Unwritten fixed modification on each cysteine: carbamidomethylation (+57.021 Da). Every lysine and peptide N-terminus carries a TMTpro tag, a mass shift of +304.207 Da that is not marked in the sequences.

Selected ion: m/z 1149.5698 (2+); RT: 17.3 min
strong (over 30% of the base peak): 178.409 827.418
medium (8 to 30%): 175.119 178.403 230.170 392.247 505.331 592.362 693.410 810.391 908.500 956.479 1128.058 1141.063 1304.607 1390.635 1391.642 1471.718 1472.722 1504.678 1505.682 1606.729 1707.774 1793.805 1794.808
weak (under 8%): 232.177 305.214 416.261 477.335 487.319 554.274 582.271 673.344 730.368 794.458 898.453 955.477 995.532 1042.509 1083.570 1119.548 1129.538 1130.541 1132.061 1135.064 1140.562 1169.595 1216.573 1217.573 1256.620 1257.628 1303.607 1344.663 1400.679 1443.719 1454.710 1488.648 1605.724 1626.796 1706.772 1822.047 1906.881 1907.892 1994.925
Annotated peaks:
- y1 +R, 175.119
- y4 +GLA, 416.261
- y6 +PC, 673.344
- y7 +G, 730.368
- y8 +P, 827.418
- y9 +A, 898.453
- y10 +G, 955.477
- y11 +S, 1042.509
- y12 +S, 1129.538
- y13 +S, 1216.573
- y14 +S, 1303.607
- y15 +S, 1390.635
- y16 +N, 1504.678
- y17 +T, 1605.724
- y18 +T, 1706.772
- y19 +S, 1793.805
- y20 +L, 1906.881
- b1 +S, 392.247
- b2 +L, 505.331
- b3 +S, 592.362
- b4 +T, 693.410
- b5 +T, 794.458
- b6 +N, 908.500
- b7 +S, 995.532
- b9 +SS, 1169.595
- b10 +S, 1256.620
- b12 +SG, 1400.679
- b13 +A, 1471.718
- y8-NH3, 810.391
- b2-H2O, 487.319
- a2, 477.335
- a13, 1443.719
- precursor-H2O^2, 1140.562
- precursor-NH3^2, 1141.063
- int PGPCGL, 582.271
- cleaved tag, 305.214
- y12+i, 1130.541
- y13+i, 1217.573
- y15+i, 1391.642
- b13+i, 1472.722
- y16+i, 1505.682
- y19+i, 1794.808
Assignment: SLSTTNSSSSSGAPGPCGLAR
Confidence: 0.99
Monoisotopic mass: 2297.1242 Da
Precursor mass error: +0.4 ppm
Intensity explained: 63%
Backbone bonds with an ion: 17 of 20
Protein match: Myocardin-related transcription factor A (MRTFA, Q969V6)
Organism: Homo sapiens
Measured neutral mass: 2297.125 Da
Order not shown by the fragments: P16-C17, G18-A20

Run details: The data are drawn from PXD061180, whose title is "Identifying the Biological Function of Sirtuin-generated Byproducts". Source organism: Homo sapiens. Recorded for this sample: strain: HCT116; material: cell lysate; extract: soluble fraction after 48-58 °C heat gradient; multiplexed treatments: water control, O-acetyl-ADP-ribose, ADP-ribose, nicotinamide, NAD, AMP (1 mM each). The proteins underwent trypsin digestion. Fragmentation: HCD; instrument: Orbitrap Fusion Lumos.